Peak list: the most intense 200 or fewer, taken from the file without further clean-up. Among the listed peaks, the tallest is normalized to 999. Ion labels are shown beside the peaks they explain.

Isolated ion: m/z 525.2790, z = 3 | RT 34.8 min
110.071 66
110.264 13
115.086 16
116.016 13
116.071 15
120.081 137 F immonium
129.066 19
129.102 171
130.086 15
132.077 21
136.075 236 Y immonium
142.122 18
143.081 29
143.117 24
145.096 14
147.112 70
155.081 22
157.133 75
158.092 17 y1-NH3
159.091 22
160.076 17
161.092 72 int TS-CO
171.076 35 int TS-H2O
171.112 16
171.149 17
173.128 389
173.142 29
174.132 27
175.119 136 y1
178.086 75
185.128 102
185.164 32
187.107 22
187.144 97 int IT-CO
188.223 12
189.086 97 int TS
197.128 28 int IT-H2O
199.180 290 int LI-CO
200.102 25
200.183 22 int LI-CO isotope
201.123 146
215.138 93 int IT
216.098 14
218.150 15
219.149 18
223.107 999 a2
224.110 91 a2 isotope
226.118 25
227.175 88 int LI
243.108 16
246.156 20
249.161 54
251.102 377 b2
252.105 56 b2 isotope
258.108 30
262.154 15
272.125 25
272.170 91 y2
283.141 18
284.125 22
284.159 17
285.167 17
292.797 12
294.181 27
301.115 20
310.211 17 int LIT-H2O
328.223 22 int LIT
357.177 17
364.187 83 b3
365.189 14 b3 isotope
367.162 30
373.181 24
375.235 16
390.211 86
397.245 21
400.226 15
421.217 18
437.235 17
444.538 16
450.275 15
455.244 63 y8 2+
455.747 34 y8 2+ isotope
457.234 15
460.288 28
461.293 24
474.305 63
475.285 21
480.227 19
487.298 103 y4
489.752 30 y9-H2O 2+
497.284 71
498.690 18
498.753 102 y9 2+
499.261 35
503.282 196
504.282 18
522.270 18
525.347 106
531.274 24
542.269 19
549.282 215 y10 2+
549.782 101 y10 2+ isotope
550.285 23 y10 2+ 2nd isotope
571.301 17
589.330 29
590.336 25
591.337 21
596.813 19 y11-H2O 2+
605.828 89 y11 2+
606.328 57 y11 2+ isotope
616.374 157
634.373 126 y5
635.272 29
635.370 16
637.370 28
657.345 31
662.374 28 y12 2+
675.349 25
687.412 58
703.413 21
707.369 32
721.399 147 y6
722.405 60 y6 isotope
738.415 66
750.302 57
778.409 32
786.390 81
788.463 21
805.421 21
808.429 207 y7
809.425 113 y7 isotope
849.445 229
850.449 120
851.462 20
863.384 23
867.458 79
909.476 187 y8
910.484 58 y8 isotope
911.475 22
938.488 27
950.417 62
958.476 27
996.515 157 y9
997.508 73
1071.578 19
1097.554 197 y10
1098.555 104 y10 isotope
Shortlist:
#1 SYLITSTSSFSKPR 0.99
PTMs: none; Precursor error: +0.3 ppm; Bond coverage: 11 of 13; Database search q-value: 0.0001; From protein: SAG-related sequence SRS17B (TGGT1_319350, A0A125YRK7); Location: 285-298

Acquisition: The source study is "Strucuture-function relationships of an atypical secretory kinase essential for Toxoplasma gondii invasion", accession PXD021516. Sample species: Toxoplasma gondii GT1. Proteins were subjected to digestion with trypsin. MS used: Q Exactive Plus.